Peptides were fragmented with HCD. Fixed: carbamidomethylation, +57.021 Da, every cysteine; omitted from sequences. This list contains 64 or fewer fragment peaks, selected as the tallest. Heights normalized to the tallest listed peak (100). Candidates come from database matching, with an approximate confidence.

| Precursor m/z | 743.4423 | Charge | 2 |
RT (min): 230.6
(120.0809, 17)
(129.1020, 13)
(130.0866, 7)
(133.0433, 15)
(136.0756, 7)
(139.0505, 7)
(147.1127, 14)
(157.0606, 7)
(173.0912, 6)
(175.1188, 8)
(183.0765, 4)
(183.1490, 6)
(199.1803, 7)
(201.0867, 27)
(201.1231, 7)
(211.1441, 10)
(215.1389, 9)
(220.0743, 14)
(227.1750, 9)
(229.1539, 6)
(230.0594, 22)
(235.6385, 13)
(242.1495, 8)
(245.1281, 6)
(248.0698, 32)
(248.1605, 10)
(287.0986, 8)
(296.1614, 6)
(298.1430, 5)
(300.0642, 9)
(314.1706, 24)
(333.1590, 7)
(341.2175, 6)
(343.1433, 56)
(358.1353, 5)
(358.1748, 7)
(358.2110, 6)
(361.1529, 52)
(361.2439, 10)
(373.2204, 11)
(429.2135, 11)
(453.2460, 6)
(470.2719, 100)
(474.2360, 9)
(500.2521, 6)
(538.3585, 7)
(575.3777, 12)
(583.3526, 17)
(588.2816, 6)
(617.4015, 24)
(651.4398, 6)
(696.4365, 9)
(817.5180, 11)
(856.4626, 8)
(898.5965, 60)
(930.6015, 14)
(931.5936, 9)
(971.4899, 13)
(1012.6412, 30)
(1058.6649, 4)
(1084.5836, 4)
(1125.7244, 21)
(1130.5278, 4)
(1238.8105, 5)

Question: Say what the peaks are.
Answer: 129.1020: y(1)-H2O | 130.0866: y(1)-NH3 | 133.0433: a(1) | 147.1127: y(1) | 183.1490: int. PL-CO | 199.1803: int. IL-CO | 201.1231: int. SI | 211.1441: int. PL | 215.1389: int. LT | 220.0743: a(2) | 227.1750: int. IL | 230.0594: b(2)-H2O | 248.0698: b(2) | 248.1605: y(2) | 333.1590: a(3) | 341.2175: int. ILN | 343.1433: b(3)-H2O | 361.1529: b(3) | 361.2439: y(3) | 474.2360: b(4) | 538.3585: int. PLLTL | 575.3777: y(5) | 588.2816: b(5) | 651.4398: int. PLLTLL | 898.5965: y(8) | 1012.6412: y(9) | 1125.7244: y(10) | 1238.8105: y(11)

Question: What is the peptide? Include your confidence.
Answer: CSILNPLLTLLTK
Probability: 99%
Runners-up: nothing close

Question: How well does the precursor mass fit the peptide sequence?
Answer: m/z calculated: 743.4391. Resulting error: +4.3 ppm.

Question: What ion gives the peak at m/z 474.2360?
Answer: The peak at m/z 474.2360 comes from b(4), that is, the first 4 residues (CSIL), charge 1+.